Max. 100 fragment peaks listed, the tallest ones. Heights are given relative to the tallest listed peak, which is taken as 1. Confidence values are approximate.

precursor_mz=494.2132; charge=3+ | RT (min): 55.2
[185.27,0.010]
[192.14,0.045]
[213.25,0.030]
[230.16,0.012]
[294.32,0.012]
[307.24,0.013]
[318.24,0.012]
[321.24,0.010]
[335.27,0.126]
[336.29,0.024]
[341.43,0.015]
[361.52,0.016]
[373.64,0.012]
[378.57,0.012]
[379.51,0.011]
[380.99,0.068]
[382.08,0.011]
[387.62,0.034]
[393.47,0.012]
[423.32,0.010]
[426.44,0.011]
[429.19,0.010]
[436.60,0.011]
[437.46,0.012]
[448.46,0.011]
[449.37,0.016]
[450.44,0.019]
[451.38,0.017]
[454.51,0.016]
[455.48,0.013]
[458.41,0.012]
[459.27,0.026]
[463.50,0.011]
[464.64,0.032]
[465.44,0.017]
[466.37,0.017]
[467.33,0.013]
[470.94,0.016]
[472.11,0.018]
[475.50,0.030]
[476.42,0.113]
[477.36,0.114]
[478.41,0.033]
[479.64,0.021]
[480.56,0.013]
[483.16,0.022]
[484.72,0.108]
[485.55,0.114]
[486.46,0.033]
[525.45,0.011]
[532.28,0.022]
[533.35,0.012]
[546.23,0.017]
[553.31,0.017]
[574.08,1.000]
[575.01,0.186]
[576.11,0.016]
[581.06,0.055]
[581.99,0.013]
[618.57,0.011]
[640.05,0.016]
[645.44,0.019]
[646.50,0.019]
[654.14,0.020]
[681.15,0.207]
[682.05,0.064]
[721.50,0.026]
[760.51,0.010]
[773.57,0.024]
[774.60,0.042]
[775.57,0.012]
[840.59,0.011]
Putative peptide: C(+71.04)C(+57.02)PGRDPAC(+57.02)FAR
Reliability: fair
Precursor neutral mass: 1479.618 Da
Assigned peaks: 335.27: b2, 380.99: b6^2, 464.64: b8^2, 574.08: y10^2, 721.50: y6

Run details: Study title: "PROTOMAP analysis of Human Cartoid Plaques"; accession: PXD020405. Biological source: Homo sapiens. Experimental condition: material: carotid atherosclerotic plaque tissue; clinical group: carotid atherosclerosis; method: SDS-PAGE in-gel tryptic digest, label-free LC-MS/MS; fraction: gel band 15. Proteolysis: trypsin. Fragmentation: CID. The fragment scans are low resolution (about ±0.5 m/z).